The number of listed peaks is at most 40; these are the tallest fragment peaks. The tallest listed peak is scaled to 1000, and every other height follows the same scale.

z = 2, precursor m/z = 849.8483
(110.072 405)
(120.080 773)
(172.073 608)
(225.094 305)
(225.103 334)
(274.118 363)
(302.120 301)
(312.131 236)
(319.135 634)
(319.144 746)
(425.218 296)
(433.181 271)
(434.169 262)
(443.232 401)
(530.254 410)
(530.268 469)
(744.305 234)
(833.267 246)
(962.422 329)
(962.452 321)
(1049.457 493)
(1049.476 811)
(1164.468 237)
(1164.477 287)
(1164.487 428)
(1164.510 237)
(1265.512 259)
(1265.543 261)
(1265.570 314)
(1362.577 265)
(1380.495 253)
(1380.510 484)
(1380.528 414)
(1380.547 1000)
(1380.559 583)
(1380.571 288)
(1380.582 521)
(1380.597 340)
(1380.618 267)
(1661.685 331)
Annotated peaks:
* 443.232 = y4
* 530.254 = y5
* 962.422 = y9
* 1049.457 = y10
* 1164.487 = y11
* 1265.543 = y12
* 1380.559 = y13
* 172.073 = b2
* 319.144 = b3
* 434.169 = b4
* 425.218 = y4-H2O
* 312.131 = SHS internal
* 110.072 = imm(H)
* 120.080 = imm(F)
Peptide candidates:
#1 NGFDTDSSCLESHSSL	99%
Modifications: none; Chemical formula: C68H103N19O30S

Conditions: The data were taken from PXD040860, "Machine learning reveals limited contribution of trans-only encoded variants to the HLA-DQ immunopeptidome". The sample comes from Homo sapiens. Experimental condition: run type: fraction series; strain: IHW09090; material: HLA-homozygous B lymphoblastoid cells; medium: RPMI with 15% fetal bovine serum and sodium pyruvate; extract: HLA-DQ-bound peptides (SPVL3 antibody affinity eluate); fraction: RP-HPLC fraction 20. These are peptides measured without any protease digest. The instrument was TripleTOF 5600.